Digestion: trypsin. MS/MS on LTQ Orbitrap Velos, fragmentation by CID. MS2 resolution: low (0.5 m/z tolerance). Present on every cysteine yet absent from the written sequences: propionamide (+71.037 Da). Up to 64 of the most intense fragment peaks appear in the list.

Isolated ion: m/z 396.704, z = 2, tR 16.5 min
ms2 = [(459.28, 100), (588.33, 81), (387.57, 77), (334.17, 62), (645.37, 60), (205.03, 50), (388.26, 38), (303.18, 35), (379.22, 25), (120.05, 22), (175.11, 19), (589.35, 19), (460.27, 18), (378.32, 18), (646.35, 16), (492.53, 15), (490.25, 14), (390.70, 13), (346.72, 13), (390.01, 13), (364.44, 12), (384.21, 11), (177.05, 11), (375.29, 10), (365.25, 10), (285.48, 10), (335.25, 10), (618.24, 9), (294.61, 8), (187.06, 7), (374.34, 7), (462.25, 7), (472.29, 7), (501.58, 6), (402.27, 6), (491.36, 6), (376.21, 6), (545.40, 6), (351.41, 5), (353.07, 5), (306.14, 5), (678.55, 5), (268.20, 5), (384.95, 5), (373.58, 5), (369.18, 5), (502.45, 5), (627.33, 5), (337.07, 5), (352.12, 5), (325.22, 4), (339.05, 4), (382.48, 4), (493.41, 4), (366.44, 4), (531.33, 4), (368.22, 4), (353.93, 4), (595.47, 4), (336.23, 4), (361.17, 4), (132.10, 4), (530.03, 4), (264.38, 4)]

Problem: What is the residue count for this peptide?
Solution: 7 residues long.

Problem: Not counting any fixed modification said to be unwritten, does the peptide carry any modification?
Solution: None.

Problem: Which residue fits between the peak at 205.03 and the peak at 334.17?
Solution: Measured gap 129.14 versus residue mass 129.04: a match to glutamate (E).

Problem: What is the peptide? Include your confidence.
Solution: FGEGVQR (confidence 99%)

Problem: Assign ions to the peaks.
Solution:
175.11 → y1
303.18 → y2
402.27 → y3
459.28 → y4
588.33 → y5
645.37 → y6
205.03 → b2
334.17 → b3
490.25 → b5
618.24 → b6
384.21 → y3-18
627.33 → y6-18
187.06 → b2-18
472.29 → b5-18
177.05 → a2
306.14 → a3
462.25 → a5
387.57 → precursor-18^2
460.27 → y4 iso1
491.36 → b5 iso1
589.35 → y5 iso1
646.35 → y6 iso1

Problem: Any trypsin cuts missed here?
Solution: Count: 0.

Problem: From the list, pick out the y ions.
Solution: y1, y2, y3, y4, y5 and y6.